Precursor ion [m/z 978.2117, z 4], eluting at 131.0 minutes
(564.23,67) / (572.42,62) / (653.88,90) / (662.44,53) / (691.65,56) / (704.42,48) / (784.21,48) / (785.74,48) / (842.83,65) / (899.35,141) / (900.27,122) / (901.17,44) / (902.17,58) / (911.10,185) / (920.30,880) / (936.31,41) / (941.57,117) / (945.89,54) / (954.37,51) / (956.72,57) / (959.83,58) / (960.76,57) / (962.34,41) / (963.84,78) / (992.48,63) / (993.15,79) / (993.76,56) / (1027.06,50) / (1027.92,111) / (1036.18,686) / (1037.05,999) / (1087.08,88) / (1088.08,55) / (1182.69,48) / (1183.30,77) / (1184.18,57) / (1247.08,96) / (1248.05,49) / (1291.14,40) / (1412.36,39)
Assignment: [TMT6plex]-RPYTGNPQYTYNNWSPPVQSNETSN[Deamidated]GYFLER, probability 0.85
Modified residues: a TMT 6/10/11-plex tag on the N-terminus and deamidation on N25
Elemental formula: C172[13C]4H250N45[15N]O56
Calculated monoisotopic mass: 3908.8233 Da
Mass error: -1.4 ppm
Matched intensity: 52%
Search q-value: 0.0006
From protein: Ubiquitin carboxyl-terminal hydrolase 9X (USP9X, Q93008)
Protein positions: 2429-2459
Precursor neutral mass: 3908.818 Da
Order taken from the database: R1-Q8, Y11-N12, N13-W14, P16-V18, S20-E22, T23-S24, G26-Y27, F28-R31
Interpreted peaks:
920.30	y16++
1036.18	b15++
911.10	y16-H2O++
899.35	y7
1027.92	b15-NH3++ or b15-H2O++
1247.08	b19++
653.88	b9++
993.15	b14++
1183.30	b18++
564.23	y4
842.83	b12++
572.42	b8++
704.42	b10++
784.21	y6
1412.36	b22++

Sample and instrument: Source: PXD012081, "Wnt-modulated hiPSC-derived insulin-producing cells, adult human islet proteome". This one is from Homo sapiens. Enzymatic digestion was performed using trypsin. Fragmentation: CID; instrument: Orbitrap Fusion. MS2 resolution: low (0.5 m/z tolerance).